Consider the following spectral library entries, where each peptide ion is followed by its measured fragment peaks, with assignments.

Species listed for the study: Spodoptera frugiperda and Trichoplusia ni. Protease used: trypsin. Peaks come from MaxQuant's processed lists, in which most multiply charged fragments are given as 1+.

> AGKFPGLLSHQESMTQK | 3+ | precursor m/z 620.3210
129.103 47% "y1-H2O",
130.087 4% "y1-NH3",
141.102 2%,
147.113 6% "y1",
147.423 3%,
155.082 3% "internal-PG",
186.124 18% "internal-GK",
190.327 3%,
215.139 5%,
243.134 11%,
244.167 11%,
246.192 3%,
257.162 12% "b3",
268.167 10% "internal-PGL",
376.224 5% "y3",
386.221 9% "b4-H2O",
404.229 32% "b4",
591.608 3%,
594.293 8% "y5",
598.366 4%,
685.393 9%,
719.851 4% "y13-NH3²⁺",
720.362 9%,
723.332 4% "y6",
775.874 3%,
797.438 3%,
802.898 6%,
851.394 3% "y7",
862.428 3%,
884.488 10%,
885.489 10%,
988.463 5% "y8",
989.450 4%,
997.566 4%,
1075.492 18% "y9",
1239.750 72%,
1310.615 3%,
1358.672 10% "y12",
1455.728 100% "y13",
1602.801 21% "y14"
Conf.: 0.99

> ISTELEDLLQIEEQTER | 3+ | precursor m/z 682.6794
129.103 13%,
157.098 16%,
167.082 15%,
173.128 9% "a2",
175.119 10% "y1",
178.208 4%,
185.092 27%,
201.124 12% "b2",
242.149 8% "internal-LQ",
243.134 4% "internal-EL",
280.167 19%,
298.176 21%,
304.160 5% "y2",
358.162 10% "internal-LED",
405.209 13% "y3",
431.216 8% "b4",
507.751 8% "y8-H2O²⁺",
533.268 20% "y4",
633.797 7%,
662.310 35% "y5",
673.333 6% "b6",
675.282 4%,
752.341 7%,
770.361 9% "b7-H2O",
773.345 7% "y6-H2O",
788.368 35% "b7",
791.353 100% "y6",
883.439 8% "b8-H2O",
901.446 20% "b8",
904.439 96% "y7",
966.408 16%,
967.410 47%,
1014.499 7% "y8-H2O",
1015.467 17% "y8-NH3",
1032.492 49% "y8",
1066.480 56%,
1145.578 11% "y9",
1179.558 41%,
1266.598 75%,
1363.648 73%
Conf.: 0.99

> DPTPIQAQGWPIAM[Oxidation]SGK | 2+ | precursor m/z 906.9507
183.149 22% "internal-PI-CO",
185.092 10% "a2",
211.145 12% "internal-PI",
213.087 15% "b2",
291.167 14% "y3",
294.181 6%,
296.125 9% "b3-H2O",
314.135 28% "b3",
339.203 30% "internal-PIQ",
367.158 12%,
374.203 8% "y4-CH4SO",
410.241 11% "internal-PIQA",
411.189 6% "b4",
438.202 14% "y4",
445.242 15% "y5-CH4SO",
496.278 6%,
509.239 27% "y5",
538.298 8% "internal-PIQAQ",
652.332 10% "b6",
655.378 54% "y7-CH4SO",
719.376 100% "y7",
723.371 9% "b7",
753.400 8%,
781.399 9%,
841.456 8% "y8-CH4SO",
898.479 20% "y9-CH4SO",
962.477 37% "y9",
1009.513 9%,
1026.537 10% "y10-CH4SO",
1073.510 14% "y10-NH3",
1090.537 16% "y10",
1097.578 22% "y11-CH4SO",
1161.573 38% "y11",
1207.615 10%,
1225.637 13% "y12-CH4SO",
1271.621 8% "y12-H2O",
1272.612 17% "y12-NH3",
1289.630 21% "y12",
1435.767 21% "y14-CH4SO",
1499.772 43% "y14"
Conf.: 0.99

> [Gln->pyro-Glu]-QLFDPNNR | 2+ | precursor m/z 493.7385
120.081 42% "imm F",
129.102 9%,
130.086 3%,
136.076 4%,
143.118 3%,
147.113 13%,
156.709 2%,
175.119 4% "y1",
176.031 2%,
187.145 4%,
197.128 9% "a2",
199.181 2%,
204.135 23%,
215.140 4%,
217.098 3%,
235.109 5% "internal-FD-CO",
236.735 2%,
250.632 10% "y4²⁺",
255.134 3%,
263.104 16% "internal-FD",
280.165 4%,
282.183 4%,
289.163 2% "y2",
319.162 16%,
395.268 3%,
403.204 4% "y3",
443.198 18%,
483.233 4% "y4-NH3",
485.259 14%,
500.258 100% "y4",
528.290 3%,
556.280 31%,
615.286 13% "y5",
669.364 9%,
728.445 3%,
784.389 13%,
987.506 31%
Conf.: 0.99